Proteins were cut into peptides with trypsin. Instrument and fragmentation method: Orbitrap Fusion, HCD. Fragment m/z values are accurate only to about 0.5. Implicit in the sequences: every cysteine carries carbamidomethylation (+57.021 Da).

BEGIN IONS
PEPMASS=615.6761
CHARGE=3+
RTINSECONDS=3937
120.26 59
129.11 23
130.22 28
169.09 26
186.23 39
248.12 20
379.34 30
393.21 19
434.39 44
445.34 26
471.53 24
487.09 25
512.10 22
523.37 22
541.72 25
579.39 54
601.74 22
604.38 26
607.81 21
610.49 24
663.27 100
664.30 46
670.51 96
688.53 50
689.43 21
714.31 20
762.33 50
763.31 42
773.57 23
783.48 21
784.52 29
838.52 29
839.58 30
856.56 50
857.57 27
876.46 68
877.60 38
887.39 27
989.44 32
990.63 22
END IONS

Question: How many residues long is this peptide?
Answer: 17 residues in total.

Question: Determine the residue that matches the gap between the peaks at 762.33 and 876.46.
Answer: A residue mass of 114.04, that of asparagine (N), matches the observed gap of 114.13.

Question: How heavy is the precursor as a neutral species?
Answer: The calculation (m/z − 1.00728) × 3 returns 1844.006 Da.

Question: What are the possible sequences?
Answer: EGKLLFPAINVNDSVTK (confidence 99%)

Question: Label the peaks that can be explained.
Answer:
* 120.26 = Imm-F
* 129.11 = y1-H2O+
* 130.22 = y1-NH3+
* 169.09 = b2-H2O+
* 248.12 = y2+
* 393.21 = b7++
* 434.39 = y4+
* 523.37 = b5-H2O+
* 579.39 = y11++
* 663.27 = y6+
* 664.30 = y6+ isotope
* 670.51 = b6-H2O+
* 688.53 = b6+
* 689.43 = b6+ isotope
* 762.33 = y7+
* 838.52 = b8-H2O+
* 856.56 = b8+
* 857.57 = b8+ isotope
* 876.46 = y8+
* 877.60 = y8+ isotope
* 989.44 = y9+
* 990.63 = y9+ isotope

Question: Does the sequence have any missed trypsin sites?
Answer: It contains 1, located after K3.

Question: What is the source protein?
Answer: Adenosylhomocysteinase (ahcY, A9VYP7), residues 208 to 224.

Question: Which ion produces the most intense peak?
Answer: mz=663.27; ion=y6+; description=the last 6 residues (NDSVTK), charge 1+

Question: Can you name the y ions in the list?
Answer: y2, y4, y6, y7, y8, y9 and y11.